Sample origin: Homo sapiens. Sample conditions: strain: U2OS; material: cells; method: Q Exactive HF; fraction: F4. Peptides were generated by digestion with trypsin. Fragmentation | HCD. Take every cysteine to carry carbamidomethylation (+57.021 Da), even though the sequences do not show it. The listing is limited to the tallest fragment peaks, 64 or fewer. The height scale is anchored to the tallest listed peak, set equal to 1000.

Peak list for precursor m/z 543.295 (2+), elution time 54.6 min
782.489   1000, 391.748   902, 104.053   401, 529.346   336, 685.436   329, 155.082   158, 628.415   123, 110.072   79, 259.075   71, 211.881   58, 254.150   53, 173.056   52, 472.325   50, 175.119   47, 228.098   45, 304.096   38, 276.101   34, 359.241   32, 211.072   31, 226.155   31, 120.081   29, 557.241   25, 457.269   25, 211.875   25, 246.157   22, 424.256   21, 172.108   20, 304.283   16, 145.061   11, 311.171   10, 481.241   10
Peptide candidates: {"N[Deamidated]GMPGVGLLAR": 0.99}
Chemical formula: C46H80N14O14S; Calculated mass: 1084.5699 Da; Intensity explained: 90%; Backbone bonds with an ion: 9 of 10; From protein: Chromobox protein homolog 2 (CBX2, Q14781); Order not shown by the fragments: N1-G2
Interpreted peaks: [(782.489, "y8+"), (391.748, "y8++"), (104.053, "imm(M)"), (529.346, "y5+"), (685.436, "y7+"), (155.082, "int(PG)"), (628.415, "y6+"), (254.150, "int(PGV)"), (173.056, "b2+"), (472.325, "y4+"), (175.119, "y1+"), (304.096, "b3+"), (276.101, "a3+"), (359.241, "y3+"), (557.241, "b6+"), (457.269, "y9++"), (246.157, "y2+"), (424.256, "int(PGVGL)"), (145.061, "a2+"), (311.171, "int(PGVG)")]